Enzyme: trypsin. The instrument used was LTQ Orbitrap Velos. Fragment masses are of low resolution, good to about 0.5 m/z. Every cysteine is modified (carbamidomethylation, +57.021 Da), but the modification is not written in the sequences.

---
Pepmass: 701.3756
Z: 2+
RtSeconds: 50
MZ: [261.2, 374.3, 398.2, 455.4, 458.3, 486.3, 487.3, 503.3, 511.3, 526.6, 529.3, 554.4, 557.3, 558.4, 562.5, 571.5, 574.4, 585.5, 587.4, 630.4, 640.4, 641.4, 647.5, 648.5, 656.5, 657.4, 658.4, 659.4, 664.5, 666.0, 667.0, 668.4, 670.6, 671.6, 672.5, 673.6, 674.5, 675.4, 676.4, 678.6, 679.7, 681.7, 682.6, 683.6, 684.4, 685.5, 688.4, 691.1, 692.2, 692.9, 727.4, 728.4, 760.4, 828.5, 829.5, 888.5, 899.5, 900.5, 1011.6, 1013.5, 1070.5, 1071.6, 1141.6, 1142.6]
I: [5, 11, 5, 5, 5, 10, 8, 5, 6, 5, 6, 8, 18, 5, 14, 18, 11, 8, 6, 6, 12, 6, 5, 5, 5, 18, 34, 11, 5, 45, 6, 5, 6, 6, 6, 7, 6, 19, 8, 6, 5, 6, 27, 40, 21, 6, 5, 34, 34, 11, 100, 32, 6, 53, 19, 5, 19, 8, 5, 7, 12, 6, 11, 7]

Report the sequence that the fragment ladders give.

With m/z 701.3756 and charge 2+, the precursor has a neutral mass of 1400.737 Da.

Start at 19.018 (water plus a proton) and follow the y series from the C-terminus:
y? 374.3: +355.3 = an unresolved gap
y? 487.3: +113.0 = L/I
y? 630.4: +143.1 = an unresolved gap
y? 727.4: +97.0 = P
y? 828.5: +101.1 = T
y? 899.5: +71.0 = A
y? 1013.5: +114.0 = N
y? 1070.5: +57.0 = G
y? 1141.6: +71.1 = A
What remains between the final y ion and the whole peptide (MH+)? 260.1 = maybe E + M, or F + L/I, or L/I + M(+15.99), or P + Y; order not shown

b ladder, read from the N-terminal end, beginning with a proton (1.007):
b2 261.2: +260.2 = maybe E + M, or F + L/I, or L/I + M(+15.99), or P + Y; order not shown
b? 503.3: +242.1 = maybe E + L/I, or K/Q + N; order not shown
b? 574.4: +71.1 = A
b? 675.4: +101.0 = T

Partial sequence: <gap 260.2>AGNATP<gap 143.1>L<gap 355.3>. Mass does not tell L from I, so L stands for either.

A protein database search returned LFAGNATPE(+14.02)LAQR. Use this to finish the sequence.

- LF: calculated 260.152, observed 260.2
- E(+14.02): calculated 143.058, observed 143.1
- AQR: calculated 355.197, observed 355.3
Whole peptide: calculated 1400.741 Da, measured 1400.737.

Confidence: 0.90
Assigned peaks: 261.2 b(2) | 374.3 y(3) | 486.3 b(5)-NH3 | 487.3 y(4) | 503.3 b(5) | 557.3 b(6)-NH3 | 558.4 b(6)-NH3+i | 562.5 y(11)-H2O(2+) | 571.5 y(11)(2+) | 574.4 b(6) | 630.4 y(5) | 657.4 b(7)-H2O | 658.4 b(7)-NH3 | 659.4 b(7)-NH3+i | 675.4 b(7) | 676.4 b(7)+i | 692.2 precursor-H2O(2+) | 727.4 y(6) | 728.4 y(6)+i | 828.5 y(7) | 829.5 y(7)+i | 899.5 y(8) | 900.5 y(8)+i | 1011.6 b(10)-NH3 | 1013.5 y(9) | 1070.5 y(10) | 1141.6 y(11) | 1142.6 y(11)+i